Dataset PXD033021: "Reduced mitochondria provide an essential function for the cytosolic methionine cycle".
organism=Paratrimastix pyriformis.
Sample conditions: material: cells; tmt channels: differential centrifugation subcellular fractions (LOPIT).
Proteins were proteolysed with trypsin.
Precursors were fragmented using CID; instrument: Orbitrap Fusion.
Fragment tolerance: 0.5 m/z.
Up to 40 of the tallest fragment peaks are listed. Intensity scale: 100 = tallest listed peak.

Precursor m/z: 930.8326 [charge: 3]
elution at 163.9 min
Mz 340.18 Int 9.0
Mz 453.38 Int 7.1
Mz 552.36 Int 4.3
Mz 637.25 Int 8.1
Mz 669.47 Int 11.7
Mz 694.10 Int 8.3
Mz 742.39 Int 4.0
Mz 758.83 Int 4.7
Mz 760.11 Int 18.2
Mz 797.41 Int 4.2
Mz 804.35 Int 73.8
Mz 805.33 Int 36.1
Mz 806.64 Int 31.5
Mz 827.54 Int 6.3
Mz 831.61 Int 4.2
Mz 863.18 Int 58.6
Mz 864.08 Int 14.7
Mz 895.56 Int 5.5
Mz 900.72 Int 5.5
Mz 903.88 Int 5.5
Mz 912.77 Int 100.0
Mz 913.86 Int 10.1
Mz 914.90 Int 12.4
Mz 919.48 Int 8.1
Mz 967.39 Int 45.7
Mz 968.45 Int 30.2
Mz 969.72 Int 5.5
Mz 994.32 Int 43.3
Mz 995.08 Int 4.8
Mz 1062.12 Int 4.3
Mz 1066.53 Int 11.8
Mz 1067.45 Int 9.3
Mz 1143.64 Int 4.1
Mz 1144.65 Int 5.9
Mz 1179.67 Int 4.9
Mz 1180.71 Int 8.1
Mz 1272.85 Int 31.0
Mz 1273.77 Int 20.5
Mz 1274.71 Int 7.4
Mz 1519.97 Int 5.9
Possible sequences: {"(tmt)-LVLNPETFEPLEIVYPSTESQR": 0.90}
Mods: a TMT 6/10/11-plex tag on the N-terminus
Mass error: +2.5 ppm
Share of listed intensity explained: 78%
Bond coverage: 9 of 21
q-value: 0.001
Protein's organism: Paratrimastix pyriformis
Cleavage: one end was not made by the enzyme
Order not fixed by the main ion series: L1-N4, P5-E6, T7-F8, P10-L11, P16-R22
Ions assigned:
804.35: y7
967.39: y8
1066.53: y9
1179.67: y10
760.11: y13^2+
669.47: b4
895.56: b6
1143.64: b8
1272.85: b9
742.39: b11^2+
806.64: b12^2+
863.18: b13^2+
912.77: b14^2+
994.32: b15^2+
797.41: b12-H2O^2+
805.33: y7 iso1
968.45: y8 iso1
1067.45: y9 iso1
1273.77: b9 iso1